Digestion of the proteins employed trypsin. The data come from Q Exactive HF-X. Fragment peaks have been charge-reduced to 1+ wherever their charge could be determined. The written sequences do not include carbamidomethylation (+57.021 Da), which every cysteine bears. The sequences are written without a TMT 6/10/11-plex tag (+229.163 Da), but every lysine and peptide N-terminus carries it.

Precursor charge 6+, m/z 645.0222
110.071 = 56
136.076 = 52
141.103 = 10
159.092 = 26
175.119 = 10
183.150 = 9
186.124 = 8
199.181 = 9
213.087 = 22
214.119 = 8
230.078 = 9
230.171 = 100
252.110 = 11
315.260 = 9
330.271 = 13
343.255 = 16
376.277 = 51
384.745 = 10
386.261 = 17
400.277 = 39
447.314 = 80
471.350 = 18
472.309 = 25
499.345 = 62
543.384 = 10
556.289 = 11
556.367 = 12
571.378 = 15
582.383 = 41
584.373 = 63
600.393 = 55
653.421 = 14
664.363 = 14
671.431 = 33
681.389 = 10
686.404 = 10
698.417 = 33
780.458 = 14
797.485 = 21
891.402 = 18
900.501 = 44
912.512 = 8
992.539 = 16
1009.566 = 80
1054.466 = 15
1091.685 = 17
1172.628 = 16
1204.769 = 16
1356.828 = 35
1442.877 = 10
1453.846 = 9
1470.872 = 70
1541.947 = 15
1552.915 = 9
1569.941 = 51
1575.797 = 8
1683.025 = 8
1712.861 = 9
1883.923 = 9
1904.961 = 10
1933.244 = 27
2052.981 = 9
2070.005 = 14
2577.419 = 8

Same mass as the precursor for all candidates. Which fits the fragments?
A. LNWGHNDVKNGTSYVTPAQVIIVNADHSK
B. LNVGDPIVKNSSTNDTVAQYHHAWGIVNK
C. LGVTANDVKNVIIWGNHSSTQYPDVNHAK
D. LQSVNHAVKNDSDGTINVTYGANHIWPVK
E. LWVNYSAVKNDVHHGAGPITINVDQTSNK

C

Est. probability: 0.99
Peak assignments: 230.171 tag ion; 447.314 y2+; 1009.566 y7+; 1470.872 b10+; 584.373 y3+; 499.345 b3+; 110.071 immonium H; 600.393 b4+; 136.076 immonium Y; 376.277 y1+; 1569.941 b11+; 900.501 b7+; 582.383 b4-H2O+; 400.277 b2+; 1356.828 b9+; 671.431 b5+; 698.417 y4+; 159.092 immonium W; 472.309 internal KN; 213.087 internal PD; 797.485 y5+; 471.350 a3+; 343.255 b1+; 1172.628 y8+; 992.539 y7-NH3+; 571.378 internal VKN; 1541.947 a11+; 653.421 b5-H2O+; 2070.005 y16+; 780.458 y5-NH3+; 252.110 internal NH; 1442.877 a10+; 681.389 y4-NH3+; 686.404 internal NDVK; 1712.861 y13+; 2052.981 y16-NH3+; 1883.923 y15+; 315.260 a1+; 1552.915 b11-NH3+; 1453.846 b10-NH3+; 230.078 internal ND; 186.124 internal NV-CO; 1575.797 y12+; 912.512 y6+; 214.119 internal NV; 1683.025 b12+